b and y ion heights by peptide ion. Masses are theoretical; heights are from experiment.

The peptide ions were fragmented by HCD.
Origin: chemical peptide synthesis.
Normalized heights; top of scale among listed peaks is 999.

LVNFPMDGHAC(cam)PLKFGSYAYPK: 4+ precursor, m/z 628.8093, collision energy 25
147.113	20	y1
213.160	180	b2
244.166	70	y2
327.203	100	b3
474.271	20	b4
530.777	10	y9^2+
565.949	30	y15^3+
647.971	40	y17^3+
680.322	999	y18^3+
729.345	220	y19^3+
751.379	20	y13^2+
767.359	330	y20^3+
785.383	20	y7
800.382	60	y21^3+
819.909	10	y14^2+
848.419	40	y15^2+
905.933	50	y16^2+
932.451	50	y8
971.453	60	y17^2+
1019.979	480	y18^2+
1093.514	10	y19^2+

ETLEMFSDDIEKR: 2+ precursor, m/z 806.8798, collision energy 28
175.119	180	y1
231.098	240	b2
303.214	270	y2
344.182	180	b3
431.717	10	y7^2+
432.257	110	y3
473.224	260	b4
505.251	70	y8^2+
545.341	170	y4
570.771	200	y9^2+
635.293	280	y10^2+
660.367	250	y5
691.835	440	y11^2+
742.359	140	y12^2+
751.333	60	b6
775.394	240	y6
862.427	909	y7
953.392	20	b8
1009.495	999	y8
1068.419	30	b9
1140.535	789	y9
1269.578	400	y10
1310.546	20	b11
1382.662	100	y11

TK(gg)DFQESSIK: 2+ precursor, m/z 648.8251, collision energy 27
147.113	130	y1
260.197	50	y2
344.193	180	b2
347.229	60	y3
434.261	100	y4
459.220	80	b3
563.304	100	y5
598.301	160	y9^2+
606.288	30	b4
691.362	100	y6
734.347	20	b5
838.430	230	y7
863.389	40	b6
953.457	999	y8
1037.453	60	b8
1150.537	50	b9
1195.595	40	y9

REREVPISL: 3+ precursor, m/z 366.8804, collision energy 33
132.102	649	y1
219.134	350	y2
221.630	150	b3^2+
286.151	999	b2
335.685	869	b5^2+
384.212	969	b6^2+
440.754	290	b7^2+
442.252	40	b3
484.270	90	b8^2+
670.363	30	b5
767.416	70	b6
880.500	30	b7

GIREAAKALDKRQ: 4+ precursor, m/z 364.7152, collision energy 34
147.076	210	y1
164.111	50	b3^2+
171.113	50	b2
216.140	100	y3^2+
273.653	50	y4^2+
303.178	440	y2
327.214	270	b3
330.195	130	y5^2+
365.714	220	y6^2+
399.235	170	b8^2+
429.249	120	y11^3+
429.761	120	y7^2+
431.272	999	y3
456.257	230	b4
465.280	50	y8^2+
527.294	330	b5
546.299	559	y4
598.331	270	b6
659.383	280	y5
726.426	60	b7
730.421	430	y6

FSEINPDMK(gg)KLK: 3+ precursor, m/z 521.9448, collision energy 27
147.113	40	y1
235.108	160	b2
260.197	30	y2
364.150	30	b3
381.239	30	y5^2+
388.292	30	y3
477.234	10	b4
487.279	270	y7^2+
544.300	270	y8^2+
591.277	20	b5
600.842	230	y9^2+
630.430	30	y4
665.363	509	y10^2+
708.879	999	y11^2+
761.470	50	y5
876.497	30	y6
973.550	270	y7
1087.593	80	y8

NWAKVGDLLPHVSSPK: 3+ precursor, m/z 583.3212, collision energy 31
147.113	193	y1
244.166	97	y2
301.130	258	b2
327.682	97	y6^2+
372.167	161	b3
376.208	709	y7^2+
418.230	129	y4
517.298	193	y5
575.317	161	y11^2+
616.333	64	b11^2+
624.851	97	y12^2+
654.357	161	y6
688.898	161	y13^2+
724.417	290	y14^2+
751.410	999	y7
752.899	32	b14^2+
771.378	129	b7
864.494	64	y8
884.462	226	b8
997.547	32	b9
1149.626	64	y11
1248.695	32	y12

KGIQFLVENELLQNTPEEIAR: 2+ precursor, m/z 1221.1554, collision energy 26
687.419	333	b6
714.378	999	y6
786.487	666	b7
915.530	333	b8
929.469	333	y8
1057.527	666	y9
1170.611	333	y10
1283.695	333	y11
1384.783	333	b12
1526.781	333	y13
1655.823	666	y14

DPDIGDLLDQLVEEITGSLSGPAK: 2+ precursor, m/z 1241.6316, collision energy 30
213.087	260	b2
315.203	150	y3
328.114	999	b3
372.224	270	y4
441.198	240	b4
459.256	370	y5
498.219	270	b5
572.340	120	y6
613.246	320	b6
659.372	160	y7
716.394	330	y8
726.330	549	b7
817.441	629	y9
839.415	360	b8
930.525	270	y10
954.441	50	b9
1059.568	320	y11
1082.500	130	b10
1188.611	689	y12
1195.584	190	b11
1287.679	619	y13
1294.652	50	b12
1400.763	310	y14
1528.822	190	y15
1643.849	330	y16
1756.933	140	y17